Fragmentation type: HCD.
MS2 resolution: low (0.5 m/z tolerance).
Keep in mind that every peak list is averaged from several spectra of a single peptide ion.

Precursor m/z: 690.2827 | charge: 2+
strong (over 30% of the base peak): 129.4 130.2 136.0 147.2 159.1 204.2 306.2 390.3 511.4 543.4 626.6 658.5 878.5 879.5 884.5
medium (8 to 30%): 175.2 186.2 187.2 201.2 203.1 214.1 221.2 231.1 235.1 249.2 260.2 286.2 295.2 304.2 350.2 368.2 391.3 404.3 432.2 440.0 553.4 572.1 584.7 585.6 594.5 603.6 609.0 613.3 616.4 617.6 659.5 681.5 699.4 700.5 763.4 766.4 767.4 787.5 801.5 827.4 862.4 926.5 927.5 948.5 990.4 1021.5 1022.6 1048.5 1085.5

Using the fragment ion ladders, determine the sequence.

The precursor at m/z 690.2827, charge 2+, has a neutral mass of 1378.551 Da.

Take water plus a proton (19.018) as the start and read the y series from the C-terminus:
y1 147.2: +128.2 = K/Q
y2 204.2: +57.0 = G
y3 390.3: +186.1 = W
y4 553.4: +163.1 = Y
y5 700.5: +147.1 = F
y6 801.5: +101.0 = T
y7 948.5: +147.0 = a gap consistent with F, or M(+15.99)
y8 1085.5: +137.0 = H
From the last y ion up to MH+: 294.1 = a gap that fits F + F, or F + M(+15.99), or M + Y, or M(+15.99) + M(+15.99) (order open)

The b series goes from the N-terminus, and its starting value is a proton (1.007):
b2 295.2: +294.2 = a gap that fits F + F, or F + M(+15.99), or M + Y, or M(+15.99) + M(+15.99) (order open)
b3 432.2: +137.0 = H
b(n) 827.4: +395.2 = a gap that this step does not resolve
b(n) 990.4: +163.0 = Y
Interval from the last b ion to the full peptide (MH+ less H2O): 371.1 = a gap that this step does not resolve

That gives [294.2]H[147.0]TFYWG(K/Q); these steps do not settle the rest.

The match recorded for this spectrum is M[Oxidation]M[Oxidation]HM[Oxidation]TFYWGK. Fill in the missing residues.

- M[Oxidation]M[Oxidation]: calculated 294.071, observed 294.2
- M[Oxidation]: calculated 147.035, observed 147.0
Calculated mass 1378.551 Da; observed 1378.551 Da.

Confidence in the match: 99%
What each peak is: y1 = 147.2, y2 = 204.2, y3 = 390.3, y4 = 553.4, y5 = 700.5, y6 = 801.5, y7 = 948.5, y8 = 1085.5, y8²⁺ = 543.4, b2 = 295.2, b3 = 432.2, b6 = 827.4, b7 = 990.4, y1-NH3 = 130.2, y2-H2O = 186.2, a3 = 404.3, precursor-H2O²⁺ = 681.5, Imm-Y = 136.0, Imm-W = 159.1, y3 iso1 = 391.3